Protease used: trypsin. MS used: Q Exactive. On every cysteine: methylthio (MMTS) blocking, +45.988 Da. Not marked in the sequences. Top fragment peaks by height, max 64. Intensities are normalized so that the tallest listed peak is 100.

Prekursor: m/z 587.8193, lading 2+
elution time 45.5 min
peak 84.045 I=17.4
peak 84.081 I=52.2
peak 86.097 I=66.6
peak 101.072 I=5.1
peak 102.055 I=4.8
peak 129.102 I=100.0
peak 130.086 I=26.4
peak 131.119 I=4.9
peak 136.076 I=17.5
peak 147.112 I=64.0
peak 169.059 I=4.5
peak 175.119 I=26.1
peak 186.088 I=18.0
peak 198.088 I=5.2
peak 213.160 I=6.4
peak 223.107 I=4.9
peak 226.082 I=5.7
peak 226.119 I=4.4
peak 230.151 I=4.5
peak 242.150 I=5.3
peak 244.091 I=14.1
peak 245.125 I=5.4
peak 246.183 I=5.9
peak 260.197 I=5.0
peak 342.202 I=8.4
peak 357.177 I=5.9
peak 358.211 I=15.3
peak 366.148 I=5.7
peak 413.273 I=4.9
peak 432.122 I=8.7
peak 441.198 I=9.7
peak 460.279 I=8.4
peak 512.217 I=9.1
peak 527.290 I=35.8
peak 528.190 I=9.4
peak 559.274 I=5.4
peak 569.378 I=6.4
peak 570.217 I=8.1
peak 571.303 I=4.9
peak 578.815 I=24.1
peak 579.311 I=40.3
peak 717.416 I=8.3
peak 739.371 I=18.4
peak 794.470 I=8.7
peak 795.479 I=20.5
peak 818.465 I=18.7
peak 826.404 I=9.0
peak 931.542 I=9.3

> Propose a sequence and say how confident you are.
QDLTKEEAIK
Conf.: secure

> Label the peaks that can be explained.
84.045 -> immonium E-18, 84.081 -> immonium K-17, 86.097 -> immonium L/I, 101.072 -> a1, 102.055 -> immonium E, 129.102 -> y1-18, 130.086 -> y1-17, 147.112 -> y1, 226.082 -> b2-18, 230.151 -> internal-TK, 244.091 -> b2, 260.197 -> y2, 357.177 -> b3, 441.198 -> b4-17, 460.279 -> y4, 571.303 -> y5-18, 578.815 -> prec-18^2, 579.311 -> prec-17^2, 717.416 -> y6, 818.465 -> y7, 826.404 -> b7-18, 931.542 -> y8